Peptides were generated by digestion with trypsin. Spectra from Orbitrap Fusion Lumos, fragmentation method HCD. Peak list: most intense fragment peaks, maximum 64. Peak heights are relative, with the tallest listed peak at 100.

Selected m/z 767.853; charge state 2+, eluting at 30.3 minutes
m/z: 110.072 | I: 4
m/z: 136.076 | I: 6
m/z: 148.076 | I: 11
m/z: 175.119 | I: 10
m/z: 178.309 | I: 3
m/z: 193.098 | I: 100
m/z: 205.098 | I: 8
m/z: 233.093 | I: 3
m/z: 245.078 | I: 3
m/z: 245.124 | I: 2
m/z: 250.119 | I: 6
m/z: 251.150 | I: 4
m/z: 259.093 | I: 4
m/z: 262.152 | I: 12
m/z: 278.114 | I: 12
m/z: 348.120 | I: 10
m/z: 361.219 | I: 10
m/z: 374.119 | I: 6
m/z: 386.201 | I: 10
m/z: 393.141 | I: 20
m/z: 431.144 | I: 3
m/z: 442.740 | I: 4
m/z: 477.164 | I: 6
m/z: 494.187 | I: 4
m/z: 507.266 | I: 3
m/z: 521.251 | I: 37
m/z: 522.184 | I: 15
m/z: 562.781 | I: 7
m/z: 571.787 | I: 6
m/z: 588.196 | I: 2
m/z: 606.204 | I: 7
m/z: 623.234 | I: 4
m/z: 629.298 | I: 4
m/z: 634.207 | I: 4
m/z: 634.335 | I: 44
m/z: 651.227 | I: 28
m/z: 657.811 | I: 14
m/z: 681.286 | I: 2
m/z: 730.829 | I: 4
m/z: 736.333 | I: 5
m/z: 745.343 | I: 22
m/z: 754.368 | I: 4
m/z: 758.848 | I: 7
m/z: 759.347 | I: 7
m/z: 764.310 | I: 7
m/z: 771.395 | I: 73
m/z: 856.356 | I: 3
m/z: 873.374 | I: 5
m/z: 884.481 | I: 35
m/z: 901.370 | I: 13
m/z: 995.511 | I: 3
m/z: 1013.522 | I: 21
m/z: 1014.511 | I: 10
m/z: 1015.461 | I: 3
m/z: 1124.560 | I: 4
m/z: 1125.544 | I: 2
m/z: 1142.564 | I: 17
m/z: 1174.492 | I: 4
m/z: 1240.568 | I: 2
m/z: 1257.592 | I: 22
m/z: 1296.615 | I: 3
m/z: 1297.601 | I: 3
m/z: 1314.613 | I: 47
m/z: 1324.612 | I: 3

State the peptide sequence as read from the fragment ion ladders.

The precursor's neutral mass is 1533.691 Da, given m/z 767.853 and charge 2+.

y ions in order from the C-terminus, measured from water plus a proton (19.018):
y1 175.119: +156.101 = R
y2 262.152: +87.033 = S
y3 361.219: +99.067 = V
y4 521.251: +160.032 = C(+57.02)
y5 634.335: +113.084 = L/I
y6 771.395: +137.060 = H
y7 884.481: +113.086 = L/I
y8 1013.522: +129.041 = E
y9 1142.564: +129.042 = E
y10 1257.592: +115.028 = D
y11 1314.613: +57.021 = G
Gap between the last y ion and the whole peptide (MH+): 220.09 = Y with the terminal +57.02

b series (read from the N-terminus; start 1.007, a proton):
b2 278.114: +277.107 = a gap that may be N + Y (this step gives no order)
b3 393.141: +115.027 = D
b4 522.184: +129.043 = E
b5 651.227: +129.043 = E
b6 764.310: +113.083 = L/I
b7 901.370: +137.060 = H
b9 1174.492: +273.122 = a gap that may be C(+57.02) + L/I, or S + W (this step gives no order)
From: last b ion; to: whole peptide (MH+ - H2O); difference: 342.20 = a gap that may be R + W (this step gives no order)

Assigned peptide (cam)-YGDEELHLC(cam)VSR, theoretical mass 1533.688 Da. The masses do not tell L from I, so that choice is not read from the ladders.

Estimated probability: 0.85
Peak labels: {"110.072": "imm. H", "136.076": "imm. Y", "175.119": "y(1)", "193.098": "a(1)", "245.078": "DE internal", "245.124": "y(2)-NH3", "250.119": "a(2)", "251.150": "LH internal", "259.093": "EE internal", "262.152": "y(2)", "278.114": "b(2)", "361.219": "y(3)", "374.119": "DEE internal", "386.201": "y(6)++", "393.141": "b(3)", "431.144": "GDEE internal", "442.740": "y(7)++", "494.187": "a(4)", "507.266": "y(8)++", "521.251": "y(4)", "522.184": "b(4)", "562.781": "y(9)-H2O++", "571.787": "y(9)++", "623.234": "a(5)", "629.298": "y(10)++", "634.335": "y(5)", "651.227": "b(5)", "657.811": "y(11)++", "754.368": "y(6)-NH3", "758.848": "p-H2O++", "759.347": "p-H2O++ 13C", "764.310": "b(6)", "771.395": "y(6)", "873.374": "a(7)", "884.481": "y(7)", "901.370": "b(7)", "995.511": "y(8)-H2O", "1013.522": "y(8)", "1124.560": "y(9)-H2O", "1125.544": "y(9)-NH3", "1142.564": "y(9)", "1174.492": "b(9)", "1240.568": "y(10)-NH3", "1257.592": "y(10)", "1314.613": "y(11)"}